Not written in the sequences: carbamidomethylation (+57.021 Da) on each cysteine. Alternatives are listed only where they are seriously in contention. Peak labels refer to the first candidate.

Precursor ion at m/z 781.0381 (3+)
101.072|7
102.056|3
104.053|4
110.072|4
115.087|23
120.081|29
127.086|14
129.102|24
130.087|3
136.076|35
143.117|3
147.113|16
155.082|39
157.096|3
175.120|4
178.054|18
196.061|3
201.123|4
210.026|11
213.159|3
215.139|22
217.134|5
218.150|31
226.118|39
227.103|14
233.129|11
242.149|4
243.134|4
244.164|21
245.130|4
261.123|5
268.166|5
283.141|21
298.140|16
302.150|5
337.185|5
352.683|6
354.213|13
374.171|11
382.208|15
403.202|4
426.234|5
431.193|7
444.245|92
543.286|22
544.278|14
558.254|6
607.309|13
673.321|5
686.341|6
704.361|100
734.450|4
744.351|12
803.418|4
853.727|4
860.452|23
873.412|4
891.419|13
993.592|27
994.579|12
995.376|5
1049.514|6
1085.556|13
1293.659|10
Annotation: 147.113 y1 +K, 218.150 y2 +A, 444.245 y4 +PE, 607.309 y5 +Y, 704.361 y6 +P, 352.683 y6^2, 860.452 y8 +GV, 1085.556 y10 +PQ, 543.286 y10^2, 155.082 b2 +GP, 302.150 b3 +F, 431.193 b4 +E, 544.278 b5 +L, 673.321 b6 +E, 744.351 b7 +A, 891.419 b8 +F, 129.102 y1-18, 130.087 y1-17, 201.123 y2-17, 426.234 y4-18, 873.412 b8-18, 127.086 a2, 157.096 int(GV), 215.139 int(EL-28), 217.134 int(PF-28), 226.118 int(PQ), 227.103 int(PE), 233.129 int(PY-28), 243.134 int(EL), 245.130 int(PF), 261.123 int(PY), 283.141 int(PQG), 298.140 int(PEA), 374.171 int(PFE), 382.208 int(PQGV), 558.254 int(PYPEA), 101.072 Imm-Q, 102.056 Imm-E, 120.081 Imm-F, 136.076 Imm-Y
Peptide call: GPFELEAFYSDPQGVPYPEAK, probability 0.99
Elemental formula: C110H153N23O34
Monoisotopic mass: 2340.0950 Da
Error: -1.1 ppm
Explained intensity: 78%
Bonds covered: 14 of 20
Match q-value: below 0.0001
Source protein: Heat shock protein 105 kDa (HSPH1, Q92598)
Protein positions: 438-458
Observed mass: 2340.092 Da

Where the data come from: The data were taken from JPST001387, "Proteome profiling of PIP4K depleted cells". Origin (species): Homo sapiens. Recorded for this sample: strain: U2OS; material: cells. The peptides result from digestion with trypsin. The experiment used Q Exactive as its mass spectrometer.